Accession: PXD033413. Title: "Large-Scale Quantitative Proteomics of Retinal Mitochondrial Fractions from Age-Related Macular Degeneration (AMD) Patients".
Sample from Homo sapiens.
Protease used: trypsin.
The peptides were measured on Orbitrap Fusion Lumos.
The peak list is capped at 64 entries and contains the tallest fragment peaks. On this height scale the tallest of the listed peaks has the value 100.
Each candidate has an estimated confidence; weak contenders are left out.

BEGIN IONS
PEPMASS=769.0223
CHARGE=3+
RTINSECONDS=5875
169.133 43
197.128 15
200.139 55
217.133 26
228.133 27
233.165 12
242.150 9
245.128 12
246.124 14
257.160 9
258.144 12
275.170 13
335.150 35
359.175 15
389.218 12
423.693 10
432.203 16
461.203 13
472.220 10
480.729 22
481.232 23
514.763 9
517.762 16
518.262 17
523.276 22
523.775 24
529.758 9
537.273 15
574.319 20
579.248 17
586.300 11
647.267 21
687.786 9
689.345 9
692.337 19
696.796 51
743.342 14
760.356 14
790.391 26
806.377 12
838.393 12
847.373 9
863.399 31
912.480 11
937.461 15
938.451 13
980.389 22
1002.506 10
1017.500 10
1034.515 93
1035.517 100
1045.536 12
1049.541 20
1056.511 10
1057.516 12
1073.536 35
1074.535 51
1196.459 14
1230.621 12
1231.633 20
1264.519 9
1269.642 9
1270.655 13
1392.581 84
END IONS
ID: NLMAEALGIPVTDHTYEDC(+57.02)R [90%]
Mods: carbamidomethylation on C19 | Formula: C97H153N27O34S2 | Calculated monoisotopic mass: 2304.0515 Da | Precursor mass error: -2.8 ppm | Bond coverage: 7 of 19 | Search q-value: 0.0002 | Protein's organism: Homo sapiens | Measured neutral mass: 2304.045 Da | Order taken from the database: N1-L2, A4-A6, L7-I9, P10-V11, T12-D13, H14-D18, C19-R20
Fragment matches: 200.139: a2, 228.133: b2, 242.150: internal-ALG, 335.150: y2, 359.175: b3, 687.786: y11-H2O 2+, 696.796: y11 2+, 838.393: y14 2+, 980.389: y7, 1196.459: y9, 1392.581: y11